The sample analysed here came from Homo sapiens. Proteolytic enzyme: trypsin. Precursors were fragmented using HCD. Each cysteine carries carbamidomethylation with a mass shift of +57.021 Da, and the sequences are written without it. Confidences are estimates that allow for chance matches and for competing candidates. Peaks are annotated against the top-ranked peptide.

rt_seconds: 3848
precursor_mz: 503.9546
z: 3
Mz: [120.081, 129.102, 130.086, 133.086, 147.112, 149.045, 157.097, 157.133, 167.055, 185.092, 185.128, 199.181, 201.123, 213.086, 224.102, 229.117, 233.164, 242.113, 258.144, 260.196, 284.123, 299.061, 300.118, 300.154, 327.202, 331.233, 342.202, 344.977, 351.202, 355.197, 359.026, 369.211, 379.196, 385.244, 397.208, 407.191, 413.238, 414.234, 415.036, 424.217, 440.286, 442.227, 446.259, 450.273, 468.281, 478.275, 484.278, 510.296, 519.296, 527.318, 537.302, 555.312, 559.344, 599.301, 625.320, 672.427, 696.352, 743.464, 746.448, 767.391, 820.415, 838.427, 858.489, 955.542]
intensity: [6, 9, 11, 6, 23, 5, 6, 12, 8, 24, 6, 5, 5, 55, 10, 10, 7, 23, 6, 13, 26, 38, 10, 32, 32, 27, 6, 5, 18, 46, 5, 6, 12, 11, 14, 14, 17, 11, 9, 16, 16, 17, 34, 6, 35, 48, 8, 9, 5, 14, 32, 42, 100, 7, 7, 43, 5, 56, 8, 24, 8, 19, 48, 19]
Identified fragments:
147.112	y1 +K
260.196	y2 +I
331.233	y3 +A
446.259	y4 +D
559.344	y5 +L
672.427	y6 +I
743.464	y7 +A
858.489	y8 +D
955.542	y9 +P
478.275	y9^2
185.092	b2 +PS
242.113	b3 +G
355.197	b4 +L
468.281	b5 +L
555.312	b6 +S
767.391	b8 +PD
838.427	b9 +A
129.102	y1-H2O
130.086	y1-NH3
224.102	b3-H2O
450.273	b5-H2O
537.302	b6-H2O
820.415	b9-H2O
157.097	a2
327.202	a4
440.286	a5
527.318	a6
157.133	internal AI-CO
185.128	internal AI
201.123	internal LS
213.086	internal PD
229.117	internal LD
258.144	internal SGL
284.123	internal PDA
300.118	internal SPD
300.154	internal DAI
342.202	internal ILD
397.208	internal PDAI
413.238	internal DAIL
625.320	internal PDAILD
Ranking:
#1 PSGLLSPDAILDAIK, 99%
Mods: none | Molecular formula: C68H116N16O22 | Precursor error: -2.0 ppm | Matched intensity: 80% | Bond coverage: 13 of 14 | Protein: BTB/POZ domain-containing protein 9 (BTBD9, Q96Q07) | Residues: 241-255 | Taxon: Homo sapiens